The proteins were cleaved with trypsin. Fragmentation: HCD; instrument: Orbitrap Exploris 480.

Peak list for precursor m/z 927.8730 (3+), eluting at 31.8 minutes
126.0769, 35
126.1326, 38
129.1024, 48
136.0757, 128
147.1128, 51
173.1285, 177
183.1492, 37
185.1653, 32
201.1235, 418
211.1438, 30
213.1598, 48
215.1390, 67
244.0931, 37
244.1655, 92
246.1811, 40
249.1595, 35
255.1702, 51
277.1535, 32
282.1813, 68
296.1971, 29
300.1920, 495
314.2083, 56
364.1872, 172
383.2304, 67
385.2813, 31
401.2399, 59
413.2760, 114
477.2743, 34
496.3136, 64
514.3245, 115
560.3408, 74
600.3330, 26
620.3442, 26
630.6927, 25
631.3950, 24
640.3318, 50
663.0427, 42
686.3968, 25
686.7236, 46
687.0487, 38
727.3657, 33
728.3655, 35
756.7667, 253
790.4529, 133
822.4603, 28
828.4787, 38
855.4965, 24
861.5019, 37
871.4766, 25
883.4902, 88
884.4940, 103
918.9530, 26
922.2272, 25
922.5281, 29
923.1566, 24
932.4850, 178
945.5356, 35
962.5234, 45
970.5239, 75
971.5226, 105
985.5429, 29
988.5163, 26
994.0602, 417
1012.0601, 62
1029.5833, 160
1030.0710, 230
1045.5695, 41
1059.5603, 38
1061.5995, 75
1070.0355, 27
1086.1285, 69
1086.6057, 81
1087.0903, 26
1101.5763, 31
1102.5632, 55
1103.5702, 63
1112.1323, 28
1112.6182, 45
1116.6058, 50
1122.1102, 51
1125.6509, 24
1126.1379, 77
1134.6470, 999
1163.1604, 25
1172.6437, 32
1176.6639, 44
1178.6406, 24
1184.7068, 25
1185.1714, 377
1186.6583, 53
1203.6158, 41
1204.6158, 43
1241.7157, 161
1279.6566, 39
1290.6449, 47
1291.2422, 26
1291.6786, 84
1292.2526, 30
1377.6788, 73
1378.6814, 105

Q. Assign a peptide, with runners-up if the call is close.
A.
- SLVITPIAPHNLNARPLVISDNTVVK | 0.99

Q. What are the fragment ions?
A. 1134.6470 is y21++, 300.1920 is b3, 201.1235 is b2, 994.0602 is y18++, 1185.1714 is y22++, 173.1285 is y3++, 1241.7157 is y23++, 1029.5833 is y19++, 790.4529 is b15-H2O++, 514.3245 is b5, 413.2760 is b4, 1126.1379 is y21-NH3++, 560.3408 is y5, 1086.1285 is y20++, 282.1813 is b3-H2O, 383.2304 is internal-TPIA, 215.1390 is y4-NH3++, 496.3136 is b5-H2O, 314.2083 is internal-VIT, 147.1128 is y1, 213.1598 is internal-LV, 129.1024 is y1-H2O, 1176.6639 is y22-NH3++, 246.1811 is y2, 183.1492 is internal-PI-CO, 945.5356 is y17++, 185.1653 is internal-LV-CO, 385.2813 is a4, 211.1438 is internal-PI, 985.5429 is y18-NH3++, 296.1971 is internal-VIT-H2O, 1291.2422 is y24++, 1125.6509 is b11-H2O
Likely co-fragmented peptide: SIYLSSTMSPSVQLDPK [z=2] - 244.1655 is y2, 364.1872 is b3, 477.2743 is b4, 600.3330 is y5, 883.4902 is y8, 970.5239 is y9